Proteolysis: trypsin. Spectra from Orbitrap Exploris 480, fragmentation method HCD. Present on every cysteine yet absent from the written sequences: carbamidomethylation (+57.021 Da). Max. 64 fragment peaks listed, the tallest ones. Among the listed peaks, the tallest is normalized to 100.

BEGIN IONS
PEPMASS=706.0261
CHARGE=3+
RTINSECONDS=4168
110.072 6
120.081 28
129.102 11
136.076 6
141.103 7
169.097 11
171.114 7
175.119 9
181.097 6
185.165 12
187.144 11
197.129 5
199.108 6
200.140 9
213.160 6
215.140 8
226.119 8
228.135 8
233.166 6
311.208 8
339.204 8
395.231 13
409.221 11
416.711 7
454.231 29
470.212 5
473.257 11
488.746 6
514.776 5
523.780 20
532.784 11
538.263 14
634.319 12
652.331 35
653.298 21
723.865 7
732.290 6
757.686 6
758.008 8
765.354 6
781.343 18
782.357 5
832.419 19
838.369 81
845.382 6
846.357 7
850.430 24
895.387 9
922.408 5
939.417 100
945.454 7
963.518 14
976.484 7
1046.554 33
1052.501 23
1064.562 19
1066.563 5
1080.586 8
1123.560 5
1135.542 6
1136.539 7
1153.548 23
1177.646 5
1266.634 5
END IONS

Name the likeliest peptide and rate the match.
{"PAGIDPTPTLTLTGQDEFSR": "99%"}

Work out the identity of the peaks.
F immonium at 120.081 | a2 at 141.103 | b2 at 169.097 | GI internal at 171.114 | y1 at 175.119 | PT-H2O internal at 181.097 | TL-CO internal at 187.144 | TL-H2O internal at 197.129 | PT internal at 199.108 | TL internal at 215.140 | b3 at 226.119 | a4 at 311.208 | b4 at 339.204 | y3 at 409.221 | b5 at 454.231 | y8²⁺ at 470.212 | y4 at 538.263 | b7-H2O at 634.319 | b7 at 652.331 | y13-H2O²⁺ at 723.865 | y6 at 781.343 | b9-H2O at 832.419 | y7 at 838.369 | b9 at 850.430 | y8 at 939.417 | b10 at 963.518 | b11-H2O at 1046.554 | y9 at 1052.501 | b11 at 1064.562 | y10-H2O at 1135.542 | y10-H2O iso1 at 1136.539 | y10 at 1153.548 | b12 at 1177.646 | y11 at 1266.634

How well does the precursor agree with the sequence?
The computed m/z is 706.0234; the error is therefore +3.8 ppm.

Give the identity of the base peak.
m/z 939.417 is assigned as y8, that is, the last 8 residues (TGQDEFSR), charge 1+.

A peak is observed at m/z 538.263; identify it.
For m/z 538.263, the assignment is y4: the last 4 residues (EFSR), charge 1+.